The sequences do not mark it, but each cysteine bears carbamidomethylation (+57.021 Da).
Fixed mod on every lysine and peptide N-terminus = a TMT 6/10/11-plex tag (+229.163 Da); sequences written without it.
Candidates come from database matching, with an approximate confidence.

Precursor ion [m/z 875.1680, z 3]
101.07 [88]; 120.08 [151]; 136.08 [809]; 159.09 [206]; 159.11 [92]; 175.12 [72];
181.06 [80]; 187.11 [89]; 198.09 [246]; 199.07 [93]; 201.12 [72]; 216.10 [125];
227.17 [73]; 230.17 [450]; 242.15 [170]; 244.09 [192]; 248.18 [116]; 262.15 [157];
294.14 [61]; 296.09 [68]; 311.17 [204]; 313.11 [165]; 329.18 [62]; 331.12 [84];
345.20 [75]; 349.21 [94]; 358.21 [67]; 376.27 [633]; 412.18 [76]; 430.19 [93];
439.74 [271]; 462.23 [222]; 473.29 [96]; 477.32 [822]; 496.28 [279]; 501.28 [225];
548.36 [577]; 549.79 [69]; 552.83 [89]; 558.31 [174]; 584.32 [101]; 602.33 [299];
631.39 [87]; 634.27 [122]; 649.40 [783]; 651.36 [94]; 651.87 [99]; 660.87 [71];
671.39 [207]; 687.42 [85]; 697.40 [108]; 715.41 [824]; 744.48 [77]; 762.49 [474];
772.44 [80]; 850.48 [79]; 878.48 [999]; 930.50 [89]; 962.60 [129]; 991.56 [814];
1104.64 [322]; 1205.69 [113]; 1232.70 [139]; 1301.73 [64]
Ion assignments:
m/z 376.27: y1
m/z 477.32: y2
m/z 548.36: y3
m/z 649.40: y4
m/z 762.49: y5
m/z 962.60: y7
m/z 1205.69: y9
m/z 345.20: b1
m/z 501.28: b3
m/z 602.33: b4
m/z 715.41: b5
m/z 878.48: b6
m/z 991.56: b7
m/z 1104.64: b8
m/z 1232.70: b9
m/z 631.39: y4-H2O
m/z 744.48: y5-H2O
m/z 584.32: b4-H2O
m/z 697.40: b5-H2O
m/z 1301.73: b10-H2O
m/z 473.29: a3
m/z 687.42: a5
m/z 850.48: a6
m/z 159.11: internal-SV-CO
m/z 187.11: internal-SV
m/z 198.09: internal-QS-H2O
m/z 201.12: internal-VT
m/z 216.10: internal-QS
m/z 227.17: internal-LL
m/z 242.15: internal-LQ
m/z 244.09: internal-DQ
m/z 311.17: internal-LQS-H2O
m/z 313.11: internal-DQS-H2O
m/z 329.18: internal-LQS
m/z 331.12: internal-DQS
m/z 430.19: internal-QSVD
m/z 101.07: imm. Q
m/z 136.08: imm. Y
m/z 230.17: whole tag
Top hit: DGVTLYLLQSVDQSLLTATK
Match confidence: secure
Monoisotopic mass: 2622.4886 Da
Precursor error: -2.4 ppm
Intensity explained: 78%
Cleavages seen: 15 of 19
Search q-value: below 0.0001
Residues the ladder does not order: G2-V3, S10-V11, D12-Q13, S14-L15

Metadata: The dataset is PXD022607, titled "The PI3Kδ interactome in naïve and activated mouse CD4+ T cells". Origin (species): Mus musculus. Recorded for this sample: material: CD4+ T cell blasts; extract: streptavidin affinity purification; mixed: p110δ-AviTag vs control pull-down, unstimulated vs TCR-stimulated. Enzyme: trypsin. The mass spectrometer used was Q Exactive Plus, with HCD as the fragmentation method.